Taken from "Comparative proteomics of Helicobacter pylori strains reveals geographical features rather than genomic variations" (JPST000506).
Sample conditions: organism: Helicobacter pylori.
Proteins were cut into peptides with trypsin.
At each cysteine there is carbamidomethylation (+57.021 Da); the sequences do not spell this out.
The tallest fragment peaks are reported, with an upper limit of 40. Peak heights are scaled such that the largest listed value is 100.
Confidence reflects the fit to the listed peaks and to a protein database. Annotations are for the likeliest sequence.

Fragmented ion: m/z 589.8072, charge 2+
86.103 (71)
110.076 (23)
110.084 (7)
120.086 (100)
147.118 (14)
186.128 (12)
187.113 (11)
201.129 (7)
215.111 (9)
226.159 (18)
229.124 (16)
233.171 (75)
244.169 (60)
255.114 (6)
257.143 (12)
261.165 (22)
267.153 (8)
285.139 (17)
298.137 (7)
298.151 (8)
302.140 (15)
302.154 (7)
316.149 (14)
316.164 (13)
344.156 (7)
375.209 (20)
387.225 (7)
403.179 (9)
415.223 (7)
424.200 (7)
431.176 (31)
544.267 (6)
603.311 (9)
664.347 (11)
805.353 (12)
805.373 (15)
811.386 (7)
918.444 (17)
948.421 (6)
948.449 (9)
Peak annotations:
- 233.171: a2
- 244.169: y2
- 431.176: int. SDVE
- 261.165: b2
- 375.209: y3
- 918.444: y8
- 805.373: y7
- 316.149: int. ISD
- 147.118: y1
- 603.311: y5
- 403.179: y7^2+
- 415.223: int. ISDV
- 302.154: y5^2+
- 298.137: int. ISD-H2O
Proposed peptides:
1. FIISDVEMPK (99%)
Mods: none
Elemental formula: C54H87N11O16S
Calculated monoisotopic mass: 1177.6053 Da
Bond coverage: 6 of 9
From protein: Chemotaxis protein CheV3 (cheV3, O25154)
Protein's organism: Helicobacter pylori
Order not fixed by the main ion series: F1-I2, S4-D5, V6-E7